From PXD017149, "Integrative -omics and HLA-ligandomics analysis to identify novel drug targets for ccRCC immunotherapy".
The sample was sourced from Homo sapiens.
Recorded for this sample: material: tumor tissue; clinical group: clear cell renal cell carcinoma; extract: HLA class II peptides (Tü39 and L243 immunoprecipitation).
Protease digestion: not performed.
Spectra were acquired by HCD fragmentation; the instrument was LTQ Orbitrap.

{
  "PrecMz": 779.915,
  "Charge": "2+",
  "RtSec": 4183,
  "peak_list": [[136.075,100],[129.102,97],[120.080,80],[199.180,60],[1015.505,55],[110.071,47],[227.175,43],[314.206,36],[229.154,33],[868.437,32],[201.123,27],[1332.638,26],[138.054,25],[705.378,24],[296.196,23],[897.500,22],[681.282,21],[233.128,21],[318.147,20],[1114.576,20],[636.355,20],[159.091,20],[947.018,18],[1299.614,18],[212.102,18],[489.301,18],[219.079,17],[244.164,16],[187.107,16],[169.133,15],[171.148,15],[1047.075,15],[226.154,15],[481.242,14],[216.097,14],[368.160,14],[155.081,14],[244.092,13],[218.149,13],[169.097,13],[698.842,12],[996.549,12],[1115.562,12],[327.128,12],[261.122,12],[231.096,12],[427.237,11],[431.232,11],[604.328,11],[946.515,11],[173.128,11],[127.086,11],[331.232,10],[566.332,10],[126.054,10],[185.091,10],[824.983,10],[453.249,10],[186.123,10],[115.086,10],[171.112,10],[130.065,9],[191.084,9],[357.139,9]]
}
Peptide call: ILSMVFYTDSAIAK
Confidence in the match: very strong, 99%
PTMs: none
Chemical formula: C72H115N15O21S
Theoretical neutral mass: 1557.8113 Da
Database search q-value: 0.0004
Source protein: Neuropilin-1 (NRP1, O14786)
Organism: Homo sapiens
Measured neutral mass: 1557.815 Da
Peaks accounted for: 120.080 = imm(F), 129.102 = y1-18, 136.075 = imm(Y), 191.084 = int SM-28, 199.180 = a2, 201.123 = y2-17, 218.149 = y2, 219.079 = int SM, 227.175 = b2, 296.196 = b3-18, 314.206 = b3, 318.147 = int SMV, 331.232 = y3, 427.237 = b4-18, 431.232 = int LSMV, 489.301 = y5, 604.328 = y6, 705.378 = y7, 868.437 = y8, 1015.505 = y9, 1114.576 = y10, 1332.638 = y12